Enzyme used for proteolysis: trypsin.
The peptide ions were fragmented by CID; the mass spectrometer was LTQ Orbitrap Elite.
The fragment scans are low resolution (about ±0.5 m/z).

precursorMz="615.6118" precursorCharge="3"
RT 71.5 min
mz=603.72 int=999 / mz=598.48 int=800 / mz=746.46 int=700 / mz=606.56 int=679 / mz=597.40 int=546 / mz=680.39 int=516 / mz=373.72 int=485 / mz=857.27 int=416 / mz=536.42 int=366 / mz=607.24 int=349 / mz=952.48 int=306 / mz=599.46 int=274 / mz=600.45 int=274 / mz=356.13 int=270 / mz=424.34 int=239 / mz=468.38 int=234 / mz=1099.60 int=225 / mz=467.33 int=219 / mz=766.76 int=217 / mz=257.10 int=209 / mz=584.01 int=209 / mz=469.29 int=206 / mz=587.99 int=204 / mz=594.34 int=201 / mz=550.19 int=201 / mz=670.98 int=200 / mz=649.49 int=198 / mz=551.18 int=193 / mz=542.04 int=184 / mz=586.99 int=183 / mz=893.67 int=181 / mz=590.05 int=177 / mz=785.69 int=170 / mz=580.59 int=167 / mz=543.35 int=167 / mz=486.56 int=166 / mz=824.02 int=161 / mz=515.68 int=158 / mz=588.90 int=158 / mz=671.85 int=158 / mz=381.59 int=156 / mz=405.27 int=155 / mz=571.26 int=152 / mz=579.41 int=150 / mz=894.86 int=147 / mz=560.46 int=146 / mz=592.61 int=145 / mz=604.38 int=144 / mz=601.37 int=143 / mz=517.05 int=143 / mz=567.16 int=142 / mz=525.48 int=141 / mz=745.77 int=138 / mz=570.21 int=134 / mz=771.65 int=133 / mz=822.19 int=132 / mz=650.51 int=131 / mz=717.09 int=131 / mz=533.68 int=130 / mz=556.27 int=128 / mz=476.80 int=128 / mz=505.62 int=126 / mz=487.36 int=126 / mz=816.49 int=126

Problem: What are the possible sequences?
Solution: EQEVFM[+15.9949]GDFPLMTER (99%)

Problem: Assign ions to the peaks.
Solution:
746.46  y6+
606.56  y10++
680.39  y11++
373.72  y6++
536.42  y4+
952.48  b8+
1099.60  b9+
649.49  y5+
893.67  y7+
590.05  b10-H2O++
405.27  y3+
771.65  b13++
533.68  y9++
476.80  b8++

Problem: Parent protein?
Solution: DNA-directed RNA polymerase subunit beta (rpoB, Q18CF1), residues 107 to 121.

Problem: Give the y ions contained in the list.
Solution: y3, y4, y5, y6, y7, y9, y10 and y11.